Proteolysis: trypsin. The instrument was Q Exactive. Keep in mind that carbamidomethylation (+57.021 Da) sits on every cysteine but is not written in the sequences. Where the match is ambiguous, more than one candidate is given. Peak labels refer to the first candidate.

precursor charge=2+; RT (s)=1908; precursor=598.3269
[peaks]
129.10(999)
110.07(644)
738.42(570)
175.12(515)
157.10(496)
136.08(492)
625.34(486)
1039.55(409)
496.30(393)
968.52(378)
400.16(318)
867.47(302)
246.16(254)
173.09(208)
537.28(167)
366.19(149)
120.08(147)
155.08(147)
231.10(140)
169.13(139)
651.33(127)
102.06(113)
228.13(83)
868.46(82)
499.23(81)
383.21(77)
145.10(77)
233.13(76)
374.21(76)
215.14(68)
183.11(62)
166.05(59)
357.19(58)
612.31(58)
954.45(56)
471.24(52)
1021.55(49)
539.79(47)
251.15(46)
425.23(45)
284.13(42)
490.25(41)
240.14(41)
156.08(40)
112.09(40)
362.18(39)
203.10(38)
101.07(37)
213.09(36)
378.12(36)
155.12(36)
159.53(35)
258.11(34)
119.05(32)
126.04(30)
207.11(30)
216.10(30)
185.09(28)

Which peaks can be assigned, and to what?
{"175.12": "y1 +R", "246.16": "y2 +A", "383.21": "y3 +H", "496.30": "y4 +I", "625.34": "y5 +E", "738.42": "y6 +I", "867.47": "y7 +E", "968.52": "y8 +T", "1039.55": "y9 +A", "157.10": "b2 +GV", "228.13": "b3 +A", "1021.55": "b10", "366.19": "y3-NH3", "425.23": "y7-H2O++", "129.10": "a2", "145.10": "int(AT-CO)", "155.08": "int(AT-H2O)", "173.09": "int(AT)", "203.10": "int(TE-CO)", "213.09": "int(TE-H2O)", "231.10": "int(TE)", "251.15": "int(IH)", "102.06": "imm(E)", "110.07": "imm(H)", "112.09": "imm(R-NH3)"}

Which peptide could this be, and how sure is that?
* GVATEIEIHAR (very high, 99%)

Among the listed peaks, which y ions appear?
y1, y2, y3, y4, y5, y6, y7, y8 and y9.